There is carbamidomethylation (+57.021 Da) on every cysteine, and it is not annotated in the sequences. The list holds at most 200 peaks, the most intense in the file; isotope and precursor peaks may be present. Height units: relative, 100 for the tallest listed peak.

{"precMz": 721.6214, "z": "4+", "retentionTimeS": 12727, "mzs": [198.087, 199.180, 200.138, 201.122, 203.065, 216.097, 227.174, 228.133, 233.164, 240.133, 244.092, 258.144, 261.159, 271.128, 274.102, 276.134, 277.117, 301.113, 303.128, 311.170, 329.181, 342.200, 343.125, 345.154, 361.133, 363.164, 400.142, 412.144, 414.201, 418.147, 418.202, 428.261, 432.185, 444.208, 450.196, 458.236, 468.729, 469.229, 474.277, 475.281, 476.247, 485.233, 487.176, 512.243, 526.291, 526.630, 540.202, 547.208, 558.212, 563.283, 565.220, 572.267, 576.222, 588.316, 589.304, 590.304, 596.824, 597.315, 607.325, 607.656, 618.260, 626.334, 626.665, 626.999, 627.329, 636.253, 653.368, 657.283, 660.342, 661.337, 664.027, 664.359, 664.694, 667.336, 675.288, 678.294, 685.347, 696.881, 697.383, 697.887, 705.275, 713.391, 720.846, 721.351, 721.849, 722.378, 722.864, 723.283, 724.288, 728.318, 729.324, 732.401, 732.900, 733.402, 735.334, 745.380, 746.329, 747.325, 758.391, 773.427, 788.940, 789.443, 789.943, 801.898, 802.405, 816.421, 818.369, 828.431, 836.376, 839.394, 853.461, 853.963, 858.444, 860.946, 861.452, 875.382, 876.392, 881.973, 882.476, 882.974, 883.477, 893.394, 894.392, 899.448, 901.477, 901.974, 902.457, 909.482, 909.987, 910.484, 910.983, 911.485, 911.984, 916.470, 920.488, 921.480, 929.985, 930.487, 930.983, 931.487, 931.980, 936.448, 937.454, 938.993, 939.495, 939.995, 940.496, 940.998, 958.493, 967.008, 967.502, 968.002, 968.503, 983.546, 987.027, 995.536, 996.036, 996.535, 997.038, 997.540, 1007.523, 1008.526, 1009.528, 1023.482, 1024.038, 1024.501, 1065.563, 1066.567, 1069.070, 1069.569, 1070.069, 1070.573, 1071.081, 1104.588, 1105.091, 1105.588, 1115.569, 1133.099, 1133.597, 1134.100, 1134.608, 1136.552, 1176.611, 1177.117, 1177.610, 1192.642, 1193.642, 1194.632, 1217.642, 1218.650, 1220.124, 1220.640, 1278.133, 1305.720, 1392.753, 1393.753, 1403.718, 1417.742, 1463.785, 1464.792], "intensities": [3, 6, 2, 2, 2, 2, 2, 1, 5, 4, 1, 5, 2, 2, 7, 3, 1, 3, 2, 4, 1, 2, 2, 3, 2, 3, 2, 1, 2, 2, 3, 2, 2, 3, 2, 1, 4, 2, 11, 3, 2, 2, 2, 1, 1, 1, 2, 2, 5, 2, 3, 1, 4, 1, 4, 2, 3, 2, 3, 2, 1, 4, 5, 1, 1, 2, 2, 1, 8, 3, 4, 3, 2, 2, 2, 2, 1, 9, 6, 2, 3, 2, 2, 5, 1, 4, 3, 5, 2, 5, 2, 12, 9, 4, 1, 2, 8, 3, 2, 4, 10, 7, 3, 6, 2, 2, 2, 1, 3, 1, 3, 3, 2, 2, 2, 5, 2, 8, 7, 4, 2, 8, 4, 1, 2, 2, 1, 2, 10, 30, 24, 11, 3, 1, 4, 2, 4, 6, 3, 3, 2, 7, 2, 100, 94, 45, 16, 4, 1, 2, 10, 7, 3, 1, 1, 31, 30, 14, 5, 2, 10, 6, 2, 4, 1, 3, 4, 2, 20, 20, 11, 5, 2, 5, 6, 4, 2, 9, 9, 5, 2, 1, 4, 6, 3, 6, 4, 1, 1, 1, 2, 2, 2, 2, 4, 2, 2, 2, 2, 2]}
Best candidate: unidentified
Precursor neutral mass: 2882.456 Da

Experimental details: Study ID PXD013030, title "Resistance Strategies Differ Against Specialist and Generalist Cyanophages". Conditions of this sample: organism: Synechococcus; treatment: cyanophage infection. Cleaved with trypsin. Fragmentation: HCD; instrument: Q Exactive.